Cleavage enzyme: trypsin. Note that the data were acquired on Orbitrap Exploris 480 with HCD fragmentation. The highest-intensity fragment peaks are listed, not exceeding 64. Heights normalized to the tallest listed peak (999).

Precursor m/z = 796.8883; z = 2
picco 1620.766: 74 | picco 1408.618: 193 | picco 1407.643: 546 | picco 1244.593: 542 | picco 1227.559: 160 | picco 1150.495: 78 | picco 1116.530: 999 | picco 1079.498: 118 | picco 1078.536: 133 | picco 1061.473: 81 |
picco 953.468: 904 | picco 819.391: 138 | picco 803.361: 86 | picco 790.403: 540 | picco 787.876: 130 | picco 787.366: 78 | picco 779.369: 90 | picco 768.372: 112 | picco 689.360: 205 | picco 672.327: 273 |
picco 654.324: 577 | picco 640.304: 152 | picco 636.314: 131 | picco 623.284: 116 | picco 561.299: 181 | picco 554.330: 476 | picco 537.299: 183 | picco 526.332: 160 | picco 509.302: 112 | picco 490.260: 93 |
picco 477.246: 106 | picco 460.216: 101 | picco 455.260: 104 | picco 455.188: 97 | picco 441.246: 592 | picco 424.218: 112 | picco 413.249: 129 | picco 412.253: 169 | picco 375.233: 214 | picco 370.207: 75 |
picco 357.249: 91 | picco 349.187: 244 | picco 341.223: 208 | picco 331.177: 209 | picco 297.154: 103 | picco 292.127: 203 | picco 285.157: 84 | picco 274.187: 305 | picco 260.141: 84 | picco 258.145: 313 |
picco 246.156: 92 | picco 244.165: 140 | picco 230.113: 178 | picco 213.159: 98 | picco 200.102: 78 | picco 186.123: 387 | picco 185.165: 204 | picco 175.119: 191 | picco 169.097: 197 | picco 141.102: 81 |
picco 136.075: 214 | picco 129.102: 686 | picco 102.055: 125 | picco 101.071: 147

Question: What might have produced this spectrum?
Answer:
#1 GKYQYYTQADLSR 0.99

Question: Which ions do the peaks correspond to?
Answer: immonium Q at 101.071; immonium Y at 136.075; b2-17 at 169.097; y1 at 175.119; b2 at 186.123; int QA at 200.102; int TQ at 230.113; int YQ at 292.127; b3-18 at 331.177; b3 at 349.187; y3 at 375.233; int YQY at 455.188; b4-17 at 460.216; b4 at 477.246; y4 at 490.260; y5 at 561.299; b5-17 at 623.284; b5 at 640.304; y6-17 at 672.327; y6 at 689.360; y12^2+ at 768.372; p-18^2+ at 787.876; y7 at 790.403; b6 at 803.361; y8 at 953.468; y9 at 1116.530; y10-17 at 1227.559; y10 at 1244.593; y11 at 1407.643

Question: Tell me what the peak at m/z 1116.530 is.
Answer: m/z 1116.530 is identified as y9, representing the last 9 residues (YYTQADLSR), charge 1+.

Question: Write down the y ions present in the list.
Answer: y1, y3, y4, y5, y6, y7, y8, y9, y10, y11 and y12.

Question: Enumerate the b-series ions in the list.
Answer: b2, b3, b4, b5 and b6.

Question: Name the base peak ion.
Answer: For m/z 1116.530, the assignment is y9: the last 9 residues (YYTQADLSR), charge 1+.